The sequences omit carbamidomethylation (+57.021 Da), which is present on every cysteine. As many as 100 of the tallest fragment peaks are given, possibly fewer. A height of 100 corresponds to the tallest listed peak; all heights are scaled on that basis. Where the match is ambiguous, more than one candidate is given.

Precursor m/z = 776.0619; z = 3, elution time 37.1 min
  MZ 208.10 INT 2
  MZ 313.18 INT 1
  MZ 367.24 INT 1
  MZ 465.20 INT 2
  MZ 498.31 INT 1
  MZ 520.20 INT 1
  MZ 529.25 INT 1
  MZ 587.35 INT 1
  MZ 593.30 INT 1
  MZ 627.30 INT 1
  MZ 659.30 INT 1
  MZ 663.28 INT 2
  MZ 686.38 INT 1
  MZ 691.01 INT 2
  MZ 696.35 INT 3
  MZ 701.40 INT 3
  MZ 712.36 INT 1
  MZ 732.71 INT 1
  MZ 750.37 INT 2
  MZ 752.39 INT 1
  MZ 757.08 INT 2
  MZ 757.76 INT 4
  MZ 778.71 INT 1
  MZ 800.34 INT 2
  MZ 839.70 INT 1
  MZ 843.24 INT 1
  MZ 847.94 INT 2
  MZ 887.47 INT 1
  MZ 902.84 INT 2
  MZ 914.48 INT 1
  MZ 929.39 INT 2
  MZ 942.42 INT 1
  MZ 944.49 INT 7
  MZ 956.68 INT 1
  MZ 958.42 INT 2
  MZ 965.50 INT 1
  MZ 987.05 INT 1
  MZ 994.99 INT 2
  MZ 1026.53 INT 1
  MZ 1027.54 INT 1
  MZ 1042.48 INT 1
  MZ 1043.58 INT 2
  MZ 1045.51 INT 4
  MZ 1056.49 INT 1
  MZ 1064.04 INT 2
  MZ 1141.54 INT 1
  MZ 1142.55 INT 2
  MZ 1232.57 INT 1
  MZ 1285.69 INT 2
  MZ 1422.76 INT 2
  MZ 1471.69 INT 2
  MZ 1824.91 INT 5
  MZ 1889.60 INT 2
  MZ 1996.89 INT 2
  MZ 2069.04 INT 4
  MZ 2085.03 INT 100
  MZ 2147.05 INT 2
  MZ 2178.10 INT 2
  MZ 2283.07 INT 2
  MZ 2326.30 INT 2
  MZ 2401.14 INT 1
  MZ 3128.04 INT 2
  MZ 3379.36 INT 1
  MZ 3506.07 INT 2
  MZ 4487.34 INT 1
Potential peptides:
#1 LQPYMAEAHELVGWNLEGLR: 90%
Chemical formula: C105H160N28O30S
Intensity explained: 59%
Cleavages seen: 9 of 19
Species: Homo sapiens
Observed mass: 2325.164 Da
Order not shown by the fragments: L1-Q2, P3-Y4, M5-A8, E10-L11, L16-R20
Peaks accounted for:
2085.03 y18+
944.49 y8+
1824.91 y16+
701.40 y6+
663.28 int. PYMAEA
1422.76 y12+
1285.69 y11+
1043.58 y9+
587.35 y5+
1027.54 y9-NH3+ M+1
1026.53 y9-NH3+
887.47 y7+

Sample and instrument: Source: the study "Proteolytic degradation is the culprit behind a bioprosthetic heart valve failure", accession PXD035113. Species of origin: Homo sapiens. Peptides were generated by digestion with trypsin. Data were collected on maXis.